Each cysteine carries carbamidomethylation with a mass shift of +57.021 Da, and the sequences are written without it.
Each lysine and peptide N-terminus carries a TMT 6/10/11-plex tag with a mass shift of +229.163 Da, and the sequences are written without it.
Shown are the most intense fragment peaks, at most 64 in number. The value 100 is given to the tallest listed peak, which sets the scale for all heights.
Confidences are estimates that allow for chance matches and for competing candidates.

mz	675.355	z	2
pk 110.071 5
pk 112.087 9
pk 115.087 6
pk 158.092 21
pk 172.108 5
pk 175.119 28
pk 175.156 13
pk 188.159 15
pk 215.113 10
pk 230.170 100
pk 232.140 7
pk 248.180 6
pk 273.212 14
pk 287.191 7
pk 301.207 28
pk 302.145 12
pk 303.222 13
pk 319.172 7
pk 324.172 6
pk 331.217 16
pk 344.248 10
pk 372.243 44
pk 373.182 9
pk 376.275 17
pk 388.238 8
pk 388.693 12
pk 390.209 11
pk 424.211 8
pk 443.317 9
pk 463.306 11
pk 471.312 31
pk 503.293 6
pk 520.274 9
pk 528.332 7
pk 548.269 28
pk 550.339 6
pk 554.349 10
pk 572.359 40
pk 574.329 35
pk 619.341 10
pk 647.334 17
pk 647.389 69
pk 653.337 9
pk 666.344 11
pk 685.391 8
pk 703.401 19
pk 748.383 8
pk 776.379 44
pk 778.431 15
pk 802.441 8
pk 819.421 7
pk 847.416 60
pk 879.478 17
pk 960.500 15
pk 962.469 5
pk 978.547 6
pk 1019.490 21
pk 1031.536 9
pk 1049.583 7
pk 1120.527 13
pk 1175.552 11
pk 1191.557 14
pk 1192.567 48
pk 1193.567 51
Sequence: TGCVEAIASGR
Confidence in the match: near certain, 99%
Chemical formula: C52[13C]4H97N16[15N]O19S
Calculated mass: 1348.6972 Da
Matched intensity: 48%
Ions assigned: intact tag = 230.170, b6 = 847.416, b5 = 776.379, y6 = 574.329, y1 = 175.119, b3 = 548.269, y1-NH3 = 158.092, y10 = 1019.490, b4 = 647.334, b1 = 331.217, b7 = 960.500, a1 = 303.222, y3-NH3 = 302.145, precursor-H2O^2+ = 666.344, y4 = 390.209, a4 = 619.341, y2-NH3 = 215.113, immonium R-NH3 = 112.087, b8 = 1031.536, a3 = 520.274, y4-NH3 = 373.182, y8 = 802.441, a5 = 748.383, b2 = 388.238, a6 = 819.421, y3 = 319.172, y2 = 232.140, y5 = 503.293, y9 = 962.469
Apparently also in the isolation window: AAVTMPSSK, 2+, precursor 675.40. Ions: b2 = 372.243, y1 = 376.275, y2 = 463.306, b3 = 471.312, y3 = 550.339, b4 = 572.359, y4 = 647.389, b5 = 703.401, y5 = 778.431, y6 = 879.478, y7 = 978.547, y8 = 1049.583

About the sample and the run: Protein digestion was performed with trypsin.